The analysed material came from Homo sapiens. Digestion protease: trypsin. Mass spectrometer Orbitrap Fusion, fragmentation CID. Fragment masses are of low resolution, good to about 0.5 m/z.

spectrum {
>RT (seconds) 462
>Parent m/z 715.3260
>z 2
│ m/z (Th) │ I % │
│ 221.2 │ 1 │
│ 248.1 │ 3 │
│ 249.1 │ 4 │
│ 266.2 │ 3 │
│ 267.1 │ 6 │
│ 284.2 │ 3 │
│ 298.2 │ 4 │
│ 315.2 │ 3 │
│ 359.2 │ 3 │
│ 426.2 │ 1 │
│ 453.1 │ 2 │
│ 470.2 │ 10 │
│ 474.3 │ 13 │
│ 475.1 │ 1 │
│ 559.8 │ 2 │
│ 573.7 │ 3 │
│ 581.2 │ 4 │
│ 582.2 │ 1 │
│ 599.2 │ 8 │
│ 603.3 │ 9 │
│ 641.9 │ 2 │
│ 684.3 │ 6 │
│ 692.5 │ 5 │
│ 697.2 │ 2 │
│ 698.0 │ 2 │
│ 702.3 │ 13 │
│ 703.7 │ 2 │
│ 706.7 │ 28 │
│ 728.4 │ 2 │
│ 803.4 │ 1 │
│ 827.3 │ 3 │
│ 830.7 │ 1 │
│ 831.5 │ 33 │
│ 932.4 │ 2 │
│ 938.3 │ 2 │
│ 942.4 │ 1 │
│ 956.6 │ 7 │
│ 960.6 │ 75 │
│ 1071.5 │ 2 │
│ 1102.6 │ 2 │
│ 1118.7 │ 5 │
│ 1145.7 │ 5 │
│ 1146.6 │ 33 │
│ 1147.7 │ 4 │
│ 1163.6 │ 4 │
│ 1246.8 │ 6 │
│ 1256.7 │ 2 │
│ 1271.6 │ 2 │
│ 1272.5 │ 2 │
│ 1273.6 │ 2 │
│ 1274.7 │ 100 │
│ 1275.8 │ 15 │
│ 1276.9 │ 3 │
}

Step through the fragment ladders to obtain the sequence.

The precursor, m/z 715.3260 with charge state 2+, has neutral mass 1428.637 Da.

y ladder, read from the C-terminal end, beginning with water plus a proton (19.018):
y2 284.2: +265.2 = a gap consistent with H + Q
y3 470.2: +186.0 = W
y4 599.2: +129.0 = E
y6 827.3: +228.1 = a gap consistent with D + L/I, or E + V, or M + P, or N + N
y7 956.6: +129.3 = E
y8 1071.5: +114.9 = D
From the last y ion to the intact peptide (MH+): 358.1 = E with the terminal +229.16

For the b series, read from the N-terminus and start from a proton (1.007):
b1 359.2: +358.2 = E with the terminal +229.16
b2 474.3: +115.1 = D
b3 603.3: +129.0 = E
b4 702.3: +99.0 = V
b5 831.5: +129.2 = E
b6 960.6: +129.1 = E
b7 1146.6: +186.0 = W
b8 1274.7: +128.1 = Q
Difference between MH+ less water and the last b ion: 136.9 = H

The matching sequence is (tmt)-EDEVEEWQH, which has a calculated mass of 1428.636 Da.

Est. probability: 99%
Peak identities: {"y2-H2O": 266.2, "y2-NH3": 267.1, "y2": 284.2, "b1": 359.2, "y3": 470.2, "b2": 474.3, "b2 M+1": 475.1, "y4-H2O": 581.2, "y4": 599.2, "b3": 603.3, "b4-H2O": 684.3, "b4": 702.3, "y6": 827.3, "b5": 831.5, "a6": 932.4, "y7-H2O": 938.3, "y7": 956.6, "b6": 960.6, "y8": 1071.5, "b7": 1146.6, "b7 M+1": 1147.7, "b8": 1274.7, "b8 M+1": 1275.8}